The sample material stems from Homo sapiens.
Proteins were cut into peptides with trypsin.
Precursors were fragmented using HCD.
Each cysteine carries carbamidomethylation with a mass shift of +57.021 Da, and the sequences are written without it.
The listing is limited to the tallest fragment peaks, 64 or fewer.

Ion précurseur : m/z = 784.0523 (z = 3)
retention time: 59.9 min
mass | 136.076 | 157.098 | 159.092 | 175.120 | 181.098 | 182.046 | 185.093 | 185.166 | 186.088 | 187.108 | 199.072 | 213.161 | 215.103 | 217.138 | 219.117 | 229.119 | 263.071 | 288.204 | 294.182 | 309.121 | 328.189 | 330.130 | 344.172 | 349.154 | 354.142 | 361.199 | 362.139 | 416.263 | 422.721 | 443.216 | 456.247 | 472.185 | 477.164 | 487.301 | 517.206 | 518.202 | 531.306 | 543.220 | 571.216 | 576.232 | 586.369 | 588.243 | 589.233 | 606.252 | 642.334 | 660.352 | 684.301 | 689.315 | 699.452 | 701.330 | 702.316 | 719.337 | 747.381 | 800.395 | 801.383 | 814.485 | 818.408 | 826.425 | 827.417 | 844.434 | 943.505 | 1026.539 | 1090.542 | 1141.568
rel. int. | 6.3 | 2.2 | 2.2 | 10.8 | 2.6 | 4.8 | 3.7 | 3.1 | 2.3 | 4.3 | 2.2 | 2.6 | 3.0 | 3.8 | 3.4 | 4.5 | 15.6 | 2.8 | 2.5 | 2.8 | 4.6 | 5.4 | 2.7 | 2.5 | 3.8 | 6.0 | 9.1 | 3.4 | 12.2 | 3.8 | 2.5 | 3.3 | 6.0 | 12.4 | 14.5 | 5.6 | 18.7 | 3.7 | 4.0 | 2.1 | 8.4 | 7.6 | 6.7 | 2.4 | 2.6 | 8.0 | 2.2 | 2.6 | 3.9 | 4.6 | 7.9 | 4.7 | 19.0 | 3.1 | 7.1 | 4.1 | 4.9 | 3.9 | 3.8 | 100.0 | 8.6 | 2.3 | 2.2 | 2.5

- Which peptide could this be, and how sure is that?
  {"EGANYALVIDVDM(+15.99)VPSEGLWR": 0.99}

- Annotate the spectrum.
  136.076: Imm-Y, 157.098: internal PS-CO, 159.092: Imm-W, 175.120: y1, 185.093: internal PS, 185.166: internal LV-CO, 186.088: internal AN, 187.108: internal DV-CO, 213.161: internal LV, 215.103: internal DV, 229.119: internal ID, 263.071: internal DM(+15.99), 328.189: internal VID, 330.130: internal DVD, 344.172: y2-NH3, 349.154: internal ANY, 354.142: b4-H2O, 361.199: y2, 362.139: internal VDM(+15.99), 422.721: y7 2+, 443.216: internal IDVD, 477.164: internal DVDM(+15.99), 517.206: b5-H2O, 531.306: y4, 588.243: b6-H2O, 589.233: b6-NH3, 606.252: b6, 642.334: y5-H2O, 660.352: y5, 701.330: b7-H2O, 702.316: b7-NH3, 719.337: b7, 747.381: y6, 800.395: b8-H2O, 801.383: b8-NH3, 818.408: b8, 826.425: y7-H2O, 844.434: y7, 943.505: y8, 1026.539: y9-CH4SO, 1090.542: y9, 1141.568: y10-CH4SO

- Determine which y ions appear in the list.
  y1, y2, y4, y5, y6, y7, y8 and y9.

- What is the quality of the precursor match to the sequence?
  The error is +1.7 ppm relative to the theoretical m/z of 784.0510.

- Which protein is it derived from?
  Beta-1,4-glucuronyltransferase 1 (B4GAT1, O43505), residues 218 to 238.

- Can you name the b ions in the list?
  b6, b7 and b8.